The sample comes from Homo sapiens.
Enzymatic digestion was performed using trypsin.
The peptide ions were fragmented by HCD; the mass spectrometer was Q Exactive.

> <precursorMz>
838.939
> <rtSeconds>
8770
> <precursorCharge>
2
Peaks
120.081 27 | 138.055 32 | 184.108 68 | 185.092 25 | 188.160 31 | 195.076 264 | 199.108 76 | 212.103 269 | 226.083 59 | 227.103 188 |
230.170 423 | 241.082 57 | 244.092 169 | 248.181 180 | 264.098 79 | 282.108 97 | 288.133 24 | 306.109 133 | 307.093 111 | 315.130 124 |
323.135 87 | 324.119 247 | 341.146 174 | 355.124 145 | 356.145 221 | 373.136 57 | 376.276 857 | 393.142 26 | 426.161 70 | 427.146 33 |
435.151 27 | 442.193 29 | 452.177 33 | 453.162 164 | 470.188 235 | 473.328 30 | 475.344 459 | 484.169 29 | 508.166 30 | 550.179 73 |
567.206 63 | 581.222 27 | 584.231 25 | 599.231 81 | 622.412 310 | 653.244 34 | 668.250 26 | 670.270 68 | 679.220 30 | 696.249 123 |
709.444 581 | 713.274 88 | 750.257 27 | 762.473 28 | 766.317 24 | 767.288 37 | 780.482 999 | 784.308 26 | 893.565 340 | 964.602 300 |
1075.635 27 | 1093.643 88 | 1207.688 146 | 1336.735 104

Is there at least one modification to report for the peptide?
Yes (a TMT 6/10/11-plex tag on K13).

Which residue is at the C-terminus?
K, that is, lysine.

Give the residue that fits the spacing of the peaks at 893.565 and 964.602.
Measured gap 71.037 versus residue mass 71.037: a match to alanine (A).

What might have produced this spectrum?
1) NPEENEAIASFVK[TMT6plex], 99%

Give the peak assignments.
y1 376.276
y2 475.344
y3 622.412
y4 709.444
y5 780.482
y6 893.565
y7 964.602
y8 1093.643
y9 1207.688
y10 1336.735
b2 212.103
b3 341.146
b4 470.188
b5 584.231
b6 713.274
b7 784.308
y5-H2O 762.473
y8-H2O 1075.635
b2-NH3 195.076
b3-H2O 323.135
b3-NH3 324.119
b4-H2O 452.177
b4-NH3 453.162
b5-NH3 567.206
b6-NH3 696.249
b7-NH3 767.288
a2 184.108
a4 442.193
internal PE-CO 199.108
internal EN-H2O 226.083
internal PE 227.103
internal EN 244.092
internal NEA 315.130
internal EEN-H2O 355.124
internal PEE 356.145
internal EEN 373.136
internal PEENE 599.231
internal PEENEA 670.270
immonium F 120.081
intact tag 230.170

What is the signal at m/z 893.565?
m/z 893.565: y6, the last 6 residues (IASFVK), charge 1+.

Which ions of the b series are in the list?
b2, b3, b4, b5, b6 and b7.

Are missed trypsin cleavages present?
It has none.